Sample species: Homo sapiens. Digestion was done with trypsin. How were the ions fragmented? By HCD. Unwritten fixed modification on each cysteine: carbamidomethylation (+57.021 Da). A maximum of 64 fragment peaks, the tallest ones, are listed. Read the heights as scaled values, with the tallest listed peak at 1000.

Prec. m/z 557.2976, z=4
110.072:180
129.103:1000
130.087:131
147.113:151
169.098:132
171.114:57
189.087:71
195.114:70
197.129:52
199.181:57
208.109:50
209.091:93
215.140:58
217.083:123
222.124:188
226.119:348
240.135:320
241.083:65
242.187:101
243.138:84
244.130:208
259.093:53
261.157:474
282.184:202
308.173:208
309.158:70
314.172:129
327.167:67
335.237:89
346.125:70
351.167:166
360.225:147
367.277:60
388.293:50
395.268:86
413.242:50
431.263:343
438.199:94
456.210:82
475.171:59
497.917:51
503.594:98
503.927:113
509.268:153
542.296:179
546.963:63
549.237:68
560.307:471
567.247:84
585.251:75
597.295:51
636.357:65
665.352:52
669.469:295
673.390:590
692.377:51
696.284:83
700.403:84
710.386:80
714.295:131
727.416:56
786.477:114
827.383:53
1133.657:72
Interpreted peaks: y(1)-H2O at 129.103, y(1)-NH3 at 130.087, y(1) at 147.113, int(AV) at 171.114, int(SE-CO) at 189.087, int(SE) at 217.083, b(2)-H2O at 222.124, b(2) at 240.135, int(EE-H2O) at 241.083, int(LK) at 242.187, y(2)-NH3 at 244.130, int(EE) at 259.093, y(2) at 261.157, b(3)-H2O at 309.158, int(LEA) at 314.172, b(3) at 327.167, int(SEE) at 346.125, y(3) at 360.225, int(LEAV) at 413.242, y(4) at 431.263, b(4)-H2O at 438.199, b(4) at 456.210, int(SEEE) at 475.171, y(5)-H2O at 542.296, y(5) at 560.307, b(5)-H2O at 567.247, b(5) at 585.251, y(11)++ at 636.357, y(6) at 673.390, b(6)-H2O at 696.284, y(12)++ at 700.403, b(6) at 714.295, y(7) at 786.477, b(7) at 827.383
Proposed peptide: [Gln->pyro-Glu]-QKSEEELKDKNQLLEAVNK, 99%
Modifications: cyclisation to pyroglutamate on the N-terminus; Chemical formula: C95H160N26O35; Monoisotopic mass: 2225.1539 Da; Error: +3.3 ppm; Intensity explained: 65%; Residues the ladder does not order: Q1-K2, D9-Q12